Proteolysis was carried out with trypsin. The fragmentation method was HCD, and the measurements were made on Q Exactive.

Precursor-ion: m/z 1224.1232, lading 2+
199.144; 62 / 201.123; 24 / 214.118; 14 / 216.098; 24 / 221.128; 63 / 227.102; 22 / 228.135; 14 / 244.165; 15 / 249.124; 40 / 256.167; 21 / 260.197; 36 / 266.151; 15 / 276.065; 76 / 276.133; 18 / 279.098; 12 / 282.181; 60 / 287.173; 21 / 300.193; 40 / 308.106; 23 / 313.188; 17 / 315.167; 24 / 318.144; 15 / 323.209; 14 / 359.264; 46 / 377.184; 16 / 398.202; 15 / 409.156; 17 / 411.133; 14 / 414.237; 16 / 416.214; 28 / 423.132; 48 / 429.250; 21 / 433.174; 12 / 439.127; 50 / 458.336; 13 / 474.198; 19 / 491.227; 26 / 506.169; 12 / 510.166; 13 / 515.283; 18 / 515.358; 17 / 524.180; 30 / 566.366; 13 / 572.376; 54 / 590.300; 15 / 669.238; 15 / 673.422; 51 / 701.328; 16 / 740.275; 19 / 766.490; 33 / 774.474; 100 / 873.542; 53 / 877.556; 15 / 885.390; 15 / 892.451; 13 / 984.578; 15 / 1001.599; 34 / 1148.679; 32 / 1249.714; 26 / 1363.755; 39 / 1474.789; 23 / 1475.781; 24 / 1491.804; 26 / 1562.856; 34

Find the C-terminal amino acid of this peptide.
Lysine (K).

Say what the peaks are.
260.197 is y2, 359.264 is y3, 458.336 is y4, 515.358 is y5, 572.376 is y6, 673.422 is y7, 774.474 is y8, 873.542 is y9, 1001.599 is y10, 1148.679 is y11, 1249.714 is y12, 1363.755 is y13, 1491.804 is y14, 1562.856 is y15, 199.144 is b2, 300.193 is b3, 885.390 is b7, 984.578 is y10-NH3, 1474.789 is y14-NH3, 282.181 is b3-H2O, 429.250 is b4-H2O, 201.123 is VT internal, 214.118 is GGV internal, 216.098 is NT internal, 221.128 is TF-CO internal, 228.135 is QV internal, 249.124 is TF internal, 256.167 is GVV internal, 276.065 is C[Carbamidomethyl]D internal, 276.133 is FQ internal, 279.098 is DY internal, 308.106 is FC[Carbamidomethyl] internal, 313.188 is GGVV internal, 315.167 is TGGV internal, 377.184 is TFQ internal, 409.156 is TFC[Carbamidomethyl] internal, 423.132 is FC[Carbamidomethyl]D internal, 439.127 is C[Carbamidomethyl]DY internal, 491.227 is QNTF internal, 510.166 is C[Carbamidomethyl]DYA internal, 524.180 is TFC[Carbamidomethyl]D internal, 1475.781 is y14-NH3 isotope

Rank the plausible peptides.
VVTFC[Carbamidomethyl]DYAQNTFQVTTGGVVLK
Certainty: 99%

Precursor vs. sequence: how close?
The m/z calculates to 1224.1174, so the error is +4.7 ppm.

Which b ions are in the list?
b2, b3 and b7.